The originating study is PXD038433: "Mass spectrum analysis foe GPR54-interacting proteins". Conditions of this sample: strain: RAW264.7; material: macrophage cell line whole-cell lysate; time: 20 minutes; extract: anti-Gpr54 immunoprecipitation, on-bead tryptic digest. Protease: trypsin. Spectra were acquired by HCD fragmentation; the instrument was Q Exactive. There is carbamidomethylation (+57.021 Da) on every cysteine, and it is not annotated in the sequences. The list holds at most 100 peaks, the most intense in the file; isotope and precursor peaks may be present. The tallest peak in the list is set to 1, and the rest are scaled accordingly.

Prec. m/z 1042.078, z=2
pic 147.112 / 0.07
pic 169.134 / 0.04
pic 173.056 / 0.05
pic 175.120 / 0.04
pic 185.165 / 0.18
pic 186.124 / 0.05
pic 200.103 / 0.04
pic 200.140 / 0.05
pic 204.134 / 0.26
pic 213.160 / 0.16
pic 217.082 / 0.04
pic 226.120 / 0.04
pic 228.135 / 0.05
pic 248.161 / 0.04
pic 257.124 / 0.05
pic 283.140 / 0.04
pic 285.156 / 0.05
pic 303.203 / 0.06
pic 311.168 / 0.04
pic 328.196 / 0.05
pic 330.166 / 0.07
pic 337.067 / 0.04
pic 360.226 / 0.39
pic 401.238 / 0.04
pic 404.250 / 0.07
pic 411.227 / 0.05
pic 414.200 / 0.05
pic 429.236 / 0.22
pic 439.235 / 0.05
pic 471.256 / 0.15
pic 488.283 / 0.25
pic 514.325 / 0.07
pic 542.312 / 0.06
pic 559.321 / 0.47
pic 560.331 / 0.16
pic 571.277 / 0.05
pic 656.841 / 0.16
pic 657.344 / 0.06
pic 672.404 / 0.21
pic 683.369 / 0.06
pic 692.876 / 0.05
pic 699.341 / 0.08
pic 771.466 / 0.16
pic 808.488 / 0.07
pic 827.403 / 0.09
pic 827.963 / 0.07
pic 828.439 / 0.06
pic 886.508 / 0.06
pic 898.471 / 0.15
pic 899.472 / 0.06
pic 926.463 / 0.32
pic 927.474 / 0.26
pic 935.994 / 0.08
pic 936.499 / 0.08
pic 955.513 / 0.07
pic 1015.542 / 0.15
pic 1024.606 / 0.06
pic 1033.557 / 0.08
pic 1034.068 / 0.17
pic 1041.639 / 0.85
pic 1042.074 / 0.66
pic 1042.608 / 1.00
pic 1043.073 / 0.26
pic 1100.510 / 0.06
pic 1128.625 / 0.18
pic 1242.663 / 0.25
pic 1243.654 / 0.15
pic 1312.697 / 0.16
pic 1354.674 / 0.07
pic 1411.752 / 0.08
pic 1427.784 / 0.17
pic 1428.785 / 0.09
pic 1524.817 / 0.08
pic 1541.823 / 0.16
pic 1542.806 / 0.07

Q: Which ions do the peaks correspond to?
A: 1042.074 -> precursor++, 559.321 -> y6, 360.226 -> y4, 204.134 -> y2, 488.283 -> y5, 1242.663 -> y12, 429.236 -> b4, 672.404 -> y7, 185.165 -> a2, 1128.625 -> y11, 1427.784 -> y14, 1034.068 -> precursor-NH3++ isotope, 213.160 -> b2, 771.466 -> y8, 1312.697 -> b12, 1541.823 -> y15, 656.841 -> b12++, 1015.542 -> y10, 471.256 -> y5-NH3, 1428.785 -> y14 isotope, 1411.752 -> b13, 1033.557 -> precursor-NH3++, 1524.817 -> b14, 935.994 -> y18++, 936.499 -> y18++ isotope, 514.325 -> a5, 827.963 -> y16++, 147.112 -> y1, 330.166 -> int(ISE), 955.513 -> b9, 303.203 -> y3, 657.344 -> b12++ isotope, 886.508 -> y9, 542.312 -> b5, 257.124 -> int(AQG), 411.227 -> b4-H2O, 228.135 -> int(LN), 186.124 -> y2-H2O, 414.200 -> int(ELNG), 200.140 -> int(LN-CO), 285.156 -> int(LNG), 401.238 -> a4, 200.103 -> int(AQ), 217.082 -> int(SE)

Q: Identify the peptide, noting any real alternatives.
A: {"VISELNGKNIEDVIAQGVGK": "99%"}